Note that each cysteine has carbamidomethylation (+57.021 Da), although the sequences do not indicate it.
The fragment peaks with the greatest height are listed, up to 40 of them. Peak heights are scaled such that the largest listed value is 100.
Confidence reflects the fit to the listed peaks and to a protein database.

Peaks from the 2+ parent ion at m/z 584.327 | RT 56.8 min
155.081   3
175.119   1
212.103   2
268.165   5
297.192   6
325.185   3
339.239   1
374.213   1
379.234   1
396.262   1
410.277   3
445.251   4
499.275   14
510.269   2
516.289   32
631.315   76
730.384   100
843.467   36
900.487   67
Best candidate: LGPGLVDAAQAR, probability 99%
Modifications: none
Calculated mass: 1166.6408 Da
Intensity explained: 97%
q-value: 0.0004
Source protein: Amine oxidase [copper-containing] 3 (AOC3, Q16853)
Organism: Homo sapiens
Neutral mass: 1166.639 Da
Labelled peaks: 155.081: internal GP | 175.119: y1 | 212.103: internal GPG | 268.165: b3 | 297.192: a4 | 325.185: b4 | 374.213: y3 | 445.251: y4 | 499.275: y10++ | 516.289: y5 | 631.315: y6 | 730.384: y7 | 843.467: y8 | 900.487: y9

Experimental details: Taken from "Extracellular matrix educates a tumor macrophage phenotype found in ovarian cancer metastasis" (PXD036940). Taxonomy: Homo sapiens. Experimental condition: clinical group: ovarian cancer metastasis; extract: ECM enrichment, urea solubilization, trypsin digest. Peptides were generated by digestion with trypsin. The instrument was Q Exactive.